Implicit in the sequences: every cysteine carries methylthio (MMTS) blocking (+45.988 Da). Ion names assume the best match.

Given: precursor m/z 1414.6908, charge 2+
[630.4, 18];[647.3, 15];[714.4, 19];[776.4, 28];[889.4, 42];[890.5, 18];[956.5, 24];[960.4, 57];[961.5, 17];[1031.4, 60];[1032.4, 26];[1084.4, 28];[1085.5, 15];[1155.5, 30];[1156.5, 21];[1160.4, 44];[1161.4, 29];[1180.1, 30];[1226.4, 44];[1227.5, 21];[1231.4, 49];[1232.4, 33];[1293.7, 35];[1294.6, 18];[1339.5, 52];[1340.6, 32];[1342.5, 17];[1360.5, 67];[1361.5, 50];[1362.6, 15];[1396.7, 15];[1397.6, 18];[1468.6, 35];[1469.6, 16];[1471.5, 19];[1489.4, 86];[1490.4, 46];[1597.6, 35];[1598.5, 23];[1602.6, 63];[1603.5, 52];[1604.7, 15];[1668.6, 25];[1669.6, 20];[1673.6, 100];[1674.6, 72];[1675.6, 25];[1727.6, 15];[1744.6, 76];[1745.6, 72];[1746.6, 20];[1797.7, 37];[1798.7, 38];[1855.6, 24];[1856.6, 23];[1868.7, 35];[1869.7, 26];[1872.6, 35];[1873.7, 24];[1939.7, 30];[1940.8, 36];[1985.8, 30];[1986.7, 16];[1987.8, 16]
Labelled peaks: y5 at 647.3 | y6 at 776.4 | y7 at 889.4 | y8 at 960.4 | y9 at 1031.4 | y10 at 1160.4 | y11 at 1231.4 | y12 at 1360.5 | y13 at 1489.4 | y14 at 1602.6 | y15 at 1673.6 | y16 at 1744.6 | y17 at 1872.6 | y18 at 1985.8 | y23^2 at 1293.7 | b6 at 714.4 | b8 at 956.5 | b9 at 1084.4 | b10 at 1155.5 | b11 at 1226.4 | b12 at 1339.5 | b13 at 1468.6 | b14 at 1597.6 | b15 at 1668.6 | b16 at 1797.7 | b17 at 1868.7 | b18 at 1939.7 | y12-H2O at 1342.5 | y13-H2O at 1471.5 | y16-NH3 at 1727.6 | y17-NH3 at 1855.6 | y7 isotope at 890.5 | y8 isotope at 961.5 | y9 isotope at 1032.4 | b9 isotope at 1085.5 | b10 isotope at 1156.5 | y10 isotope at 1161.4 | b11 isotope at 1227.5 | y11 isotope at 1232.4 | b12 isotope at 1340.6 | y12 isotope at 1361.5 | b13 isotope at 1469.6 | y13 isotope at 1490.4 | b14 isotope at 1598.5 | y14 isotope at 1603.5 | b15 isotope at 1669.6 | y15 isotope at 1674.6 | y16 isotope at 1745.6 | b16 isotope at 1798.7 | y17-NH3 isotope at 1856.6 | b17 isotope at 1869.7 | y17 isotope at 1873.7 | b18 isotope at 1940.8 | y18 isotope at 1986.7
Top candidate: LEVEKDELQAALEEAEAALEQEENK 0.99
PTMs: none
Precursor error: +2.1 ppm
Matched intensity: 91%
Bond coverage: 16 of 24
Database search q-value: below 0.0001
From protein: Myosin heavy chain, muscle (BEMITA_LOCUS1370, A0A9P0A0Z4)
Stretches of unproven order: L1-E2, V3-D6, Q21-K25

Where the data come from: Sample from Bemisia tabaci. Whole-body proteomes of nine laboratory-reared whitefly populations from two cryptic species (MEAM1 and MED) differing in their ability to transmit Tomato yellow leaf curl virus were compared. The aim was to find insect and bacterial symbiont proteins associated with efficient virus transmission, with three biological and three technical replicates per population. Sample conditions: material: whole adult insects; medium: cotton seedlings. Digestion: trypsin. Acquisition was done on LTQ Orbitrap Velos. The fragment scans are low resolution (about ±0.5 m/z).